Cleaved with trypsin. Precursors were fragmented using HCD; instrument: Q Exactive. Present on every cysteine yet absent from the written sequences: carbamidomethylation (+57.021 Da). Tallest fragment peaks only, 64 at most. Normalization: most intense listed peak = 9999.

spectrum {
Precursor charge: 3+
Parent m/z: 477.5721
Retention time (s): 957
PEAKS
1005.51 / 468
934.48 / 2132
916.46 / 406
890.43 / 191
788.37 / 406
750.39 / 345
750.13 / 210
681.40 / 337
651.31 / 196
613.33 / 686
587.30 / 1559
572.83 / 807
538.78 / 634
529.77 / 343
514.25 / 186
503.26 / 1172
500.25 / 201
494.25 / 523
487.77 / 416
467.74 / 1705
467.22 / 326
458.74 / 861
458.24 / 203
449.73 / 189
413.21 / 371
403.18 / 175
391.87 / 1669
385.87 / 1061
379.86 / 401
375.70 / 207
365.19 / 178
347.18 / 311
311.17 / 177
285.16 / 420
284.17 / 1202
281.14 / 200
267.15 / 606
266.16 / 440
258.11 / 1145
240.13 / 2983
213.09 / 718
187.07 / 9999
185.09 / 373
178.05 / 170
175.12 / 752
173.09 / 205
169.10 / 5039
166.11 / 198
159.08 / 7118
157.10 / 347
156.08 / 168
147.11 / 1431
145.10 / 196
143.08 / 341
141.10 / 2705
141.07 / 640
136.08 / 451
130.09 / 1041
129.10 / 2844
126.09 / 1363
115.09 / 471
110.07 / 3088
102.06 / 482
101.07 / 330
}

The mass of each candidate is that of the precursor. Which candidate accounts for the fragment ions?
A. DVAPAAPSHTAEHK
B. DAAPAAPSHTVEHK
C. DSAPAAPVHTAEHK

DAAPAAPSHTVEHK, option B. Matches (b and y ions) = 3 for A, 14 for B and 3 for C.

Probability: 99%
Labelled peaks: b2 = 187.07; a2 = 159.08; int AP = 169.10; immonium H = 110.07; int AAP = 240.13; y1-H2O = 129.10; int AP-CO = 141.10; y8 = 934.48; y8²⁺ = 467.74; y11³⁺ = 391.87; y11²⁺ = 587.30; y1 = 147.11; y2 = 284.17; y9²⁺ = 503.26; b3 = 258.11; y1-NH3 = 130.09; y8-H2O²⁺ = 458.74; y5 = 613.33; y10²⁺ = 538.78; y2-NH3 = 267.15; y9-H2O²⁺ = 494.25; immonium E = 102.06; int AA-CO = 115.09; y9 = 1005.51; y2-H2O = 266.16; y8-H2O = 916.46; int PS = 185.09; y3 = 413.21; int PS-CO = 157.10; y6 = 750.39; y10-H2O²⁺ = 529.77; int AA = 143.08; int HTVE = 467.22; y6²⁺ = 375.70; int PSHTVE = 651.31; int AAPA = 311.17